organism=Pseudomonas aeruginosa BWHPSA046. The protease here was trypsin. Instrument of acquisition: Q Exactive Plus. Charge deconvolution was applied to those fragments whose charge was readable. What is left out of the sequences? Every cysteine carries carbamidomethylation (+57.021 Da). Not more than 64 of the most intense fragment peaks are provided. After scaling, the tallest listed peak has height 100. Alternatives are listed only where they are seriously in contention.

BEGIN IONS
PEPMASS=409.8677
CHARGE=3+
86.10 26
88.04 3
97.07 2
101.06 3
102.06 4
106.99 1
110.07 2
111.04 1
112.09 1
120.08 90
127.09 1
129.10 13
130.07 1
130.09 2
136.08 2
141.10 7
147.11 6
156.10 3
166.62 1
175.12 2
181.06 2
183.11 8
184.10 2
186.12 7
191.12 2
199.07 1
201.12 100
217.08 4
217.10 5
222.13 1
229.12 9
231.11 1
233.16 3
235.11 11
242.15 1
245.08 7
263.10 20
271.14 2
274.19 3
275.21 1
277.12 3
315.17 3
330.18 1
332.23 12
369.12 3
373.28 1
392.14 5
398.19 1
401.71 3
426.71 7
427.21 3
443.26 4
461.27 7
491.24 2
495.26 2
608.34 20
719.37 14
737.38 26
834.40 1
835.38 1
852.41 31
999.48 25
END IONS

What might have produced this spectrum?
- DLFDEFEGKK (prob. 99%)

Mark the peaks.
86.10 → Imm-L/I
88.04 → a(1)
102.06 → Imm-E
120.08 → Imm-F
129.10 → y(1)-18
130.09 → y(1)-17
147.11 → y(1)
166.62 → y(3)(2+)
186.12 → internal GK
201.12 → a(2)
217.08 → internal DE-28
222.13 → y(4)-18(2+)
229.12 → b(2)
235.11 → internal FD-28
245.08 → internal DE
263.10 → internal FD
275.21 → y(2)
277.12 → internal EF
315.17 → internal EGK
332.23 → y(3)
392.14 → internal FDE
426.71 → y(7)(2+)
443.26 → y(4)-18
461.27 → y(4)
491.24 → y(8)-18(2+)
608.34 → y(5)
719.37 → y(6)-18
737.38 → y(6)
834.40 → y(7)-18
835.38 → y(7)-17
852.41 → y(7)
999.48 → y(8)